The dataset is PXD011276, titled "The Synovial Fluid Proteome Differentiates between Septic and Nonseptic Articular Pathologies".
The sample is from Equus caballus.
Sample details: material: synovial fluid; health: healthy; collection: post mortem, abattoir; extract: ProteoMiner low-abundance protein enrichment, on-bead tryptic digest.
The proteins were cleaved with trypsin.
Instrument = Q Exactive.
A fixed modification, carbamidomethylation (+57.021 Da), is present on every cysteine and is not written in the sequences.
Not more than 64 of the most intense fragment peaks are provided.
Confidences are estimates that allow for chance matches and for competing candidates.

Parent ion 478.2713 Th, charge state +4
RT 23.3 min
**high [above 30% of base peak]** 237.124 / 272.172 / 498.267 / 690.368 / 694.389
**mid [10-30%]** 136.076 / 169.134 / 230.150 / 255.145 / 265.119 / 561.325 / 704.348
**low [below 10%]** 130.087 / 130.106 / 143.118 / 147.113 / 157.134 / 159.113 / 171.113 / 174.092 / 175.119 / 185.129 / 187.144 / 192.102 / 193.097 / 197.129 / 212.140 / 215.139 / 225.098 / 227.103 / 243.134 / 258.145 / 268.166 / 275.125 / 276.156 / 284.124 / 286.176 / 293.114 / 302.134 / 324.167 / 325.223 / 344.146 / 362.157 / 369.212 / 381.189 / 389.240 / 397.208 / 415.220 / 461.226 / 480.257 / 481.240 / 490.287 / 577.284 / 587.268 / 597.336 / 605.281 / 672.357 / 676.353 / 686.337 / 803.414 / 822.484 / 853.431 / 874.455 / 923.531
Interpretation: VSHHSGVVALTKPVPEPR 99%
Backbone bonds with an ion: 13 of 17 | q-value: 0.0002 | From protein: Fibulin-1 (FBLN1, A0A5F5PHD4) | Residues: 638-655 | Stretches of unproven order: V1-H3, S5-G6, P15-E16
Ion assignments: 272.172 [y2] | 694.389 [y6] | 498.267 [y4] | 704.348 [b7] | 255.145 [y2-17] | 605.281 [b6] | 175.119 [y1] | 676.353 [a7] | 923.531 [y8] | 268.166 [ALT-18 internal] | 587.268 [b6-18] | 159.113 [a2] | 822.484 [y7] | 874.455 [b9] | 325.223 [KPV internal] | 481.240 [y4-17] | 324.167 [b3] | 461.226 [b4] | 362.157 [SHH internal] | 286.176 [ALT internal] | 577.284 [a6] | 381.189 [HSGV internal] | 597.336 [y5] | 686.337 [b7-18] | 344.146 [SHH-18 internal] | 803.414 [b8] | 480.257 [y4-18]
Probable co-eluting peptide: TYEATLEK, 2+, precursor 477.74. Ions: 147.113 [y1] | 265.119 [b2] | 276.156 [y2] | 389.240 [y3] | 490.287 [y4] | 561.325 [y5] | 690.368 [y6] | 853.431 [y7]